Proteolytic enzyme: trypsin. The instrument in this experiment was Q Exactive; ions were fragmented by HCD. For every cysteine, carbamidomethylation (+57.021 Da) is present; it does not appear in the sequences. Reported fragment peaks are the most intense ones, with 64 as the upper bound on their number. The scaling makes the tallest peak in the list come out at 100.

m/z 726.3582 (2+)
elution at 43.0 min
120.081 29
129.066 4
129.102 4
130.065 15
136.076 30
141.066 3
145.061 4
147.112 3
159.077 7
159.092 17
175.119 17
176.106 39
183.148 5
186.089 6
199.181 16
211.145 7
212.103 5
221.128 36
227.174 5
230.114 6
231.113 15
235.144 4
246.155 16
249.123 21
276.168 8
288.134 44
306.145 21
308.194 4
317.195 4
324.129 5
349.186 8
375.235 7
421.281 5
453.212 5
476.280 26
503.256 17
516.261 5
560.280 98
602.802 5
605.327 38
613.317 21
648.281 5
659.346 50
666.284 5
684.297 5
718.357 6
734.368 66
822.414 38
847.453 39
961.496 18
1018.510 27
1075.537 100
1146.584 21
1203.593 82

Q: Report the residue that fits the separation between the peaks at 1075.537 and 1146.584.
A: gap=71.047; residue=alanine (A); residue mass=71.037

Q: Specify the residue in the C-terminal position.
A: Arginine [R].

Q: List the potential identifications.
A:
  FTGAGGNLEETVTR (almost certain)

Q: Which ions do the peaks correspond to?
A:
175.119 y1
276.168 y2
375.235 y3
476.280 y4
605.327 y5
734.368 y6
847.453 y7
961.496 y8
1018.510 y9
1075.537 y10
1146.584 y11
1203.593 y12
249.123 b2
306.145 b3
718.357 b8
231.113 b2-18
288.134 b3-18
221.128 a2
129.066 internal GA
141.066 internal TG-18
159.077 internal TG
186.089 internal GAG
212.103 internal TGA-18
230.114 internal TGA
120.081 imm F

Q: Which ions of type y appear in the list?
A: y1, y2, y3, y4, y5, y6, y7, y8, y9, y10, y11 and y12.

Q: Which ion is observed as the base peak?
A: For m/z 1075.537, the assignment is y10: the last 10 residues (GGNLEETVTR), charge 1+.